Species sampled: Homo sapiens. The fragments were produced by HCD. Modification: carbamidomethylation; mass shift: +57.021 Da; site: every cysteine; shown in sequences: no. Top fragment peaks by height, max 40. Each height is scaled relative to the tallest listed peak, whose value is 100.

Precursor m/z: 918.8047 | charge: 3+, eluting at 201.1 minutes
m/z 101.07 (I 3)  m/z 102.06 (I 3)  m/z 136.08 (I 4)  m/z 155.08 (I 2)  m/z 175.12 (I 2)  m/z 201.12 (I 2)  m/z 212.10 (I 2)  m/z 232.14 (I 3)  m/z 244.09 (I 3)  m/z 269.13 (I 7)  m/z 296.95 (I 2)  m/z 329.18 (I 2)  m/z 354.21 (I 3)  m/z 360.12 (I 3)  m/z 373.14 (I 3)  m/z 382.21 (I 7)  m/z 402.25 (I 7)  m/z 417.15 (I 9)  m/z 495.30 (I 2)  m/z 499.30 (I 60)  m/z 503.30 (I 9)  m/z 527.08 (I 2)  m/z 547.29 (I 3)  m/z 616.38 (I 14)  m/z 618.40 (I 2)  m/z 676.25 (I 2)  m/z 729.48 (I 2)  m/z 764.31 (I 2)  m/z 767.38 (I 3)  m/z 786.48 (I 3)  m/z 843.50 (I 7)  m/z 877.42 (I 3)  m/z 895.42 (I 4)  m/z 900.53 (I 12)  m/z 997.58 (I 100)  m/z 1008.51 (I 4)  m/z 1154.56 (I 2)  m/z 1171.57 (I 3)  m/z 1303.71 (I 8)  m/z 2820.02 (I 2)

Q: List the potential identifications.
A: LSQFAGYQLYDNEEVPGGGIITGIGR - confident

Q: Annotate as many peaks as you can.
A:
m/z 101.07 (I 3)[immonium Q]  m/z 102.06 (I 3)[immonium E]  m/z 136.08 (I 4)[immonium Y]  m/z 155.08 (I 2)[internal PG]  m/z 175.12 (I 2)[y1]  m/z 201.12 (I 2)[b2]  m/z 212.10 (I 2)[internal PGG]  m/z 232.14 (I 3)[y2]  m/z 244.09 (I 3)[internal NE]  m/z 269.13 (I 7)[internal PGGG]  m/z 296.95 (I 2)[unassigned]  m/z 329.18 (I 2)[b3]  m/z 354.21 (I 3)[unassigned]  m/z 360.12 (I 3)[unassigned]  m/z 373.14 (I 3)[internal NEE]  m/z 382.21 (I 7)[internal PGGGI]  m/z 402.25 (I 7)[y4]  m/z 417.15 (I 9)[unassigned]  m/z 495.30 (I 2)[unassigned]  m/z 499.30 (I 60)[y11^2]  m/z 503.30 (I 9)[y5]  m/z 527.08 (I 2)[unassigned]  m/z 547.29 (I 3)[b5]  m/z 616.38 (I 14)[y6]  m/z 618.40 (I 2)[unassigned]  m/z 676.25 (I 2)[unassigned]  m/z 729.48 (I 2)[unassigned]  m/z 764.31 (I 2)[unassigned]  m/z 767.38 (I 3)[b7]  m/z 786.48 (I 3)[y8]  m/z 843.50 (I 7)[y9]  m/z 877.42 (I 3)[b8-H2O]  m/z 895.42 (I 4)[b8]  m/z 900.53 (I 12)[y10]  m/z 997.58 (I 100)[y11]  m/z 1008.51 (I 4)[b9]  m/z 1154.56 (I 2)[b10-NH3]  m/z 1171.57 (I 3)[b10]  m/z 1303.71 (I 8)[unassigned]  m/z 2820.02 (I 2)[unassigned]

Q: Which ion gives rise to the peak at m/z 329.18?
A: The peak at m/z 329.18 is b3: the first 3 residues (LSQ), charge 1+.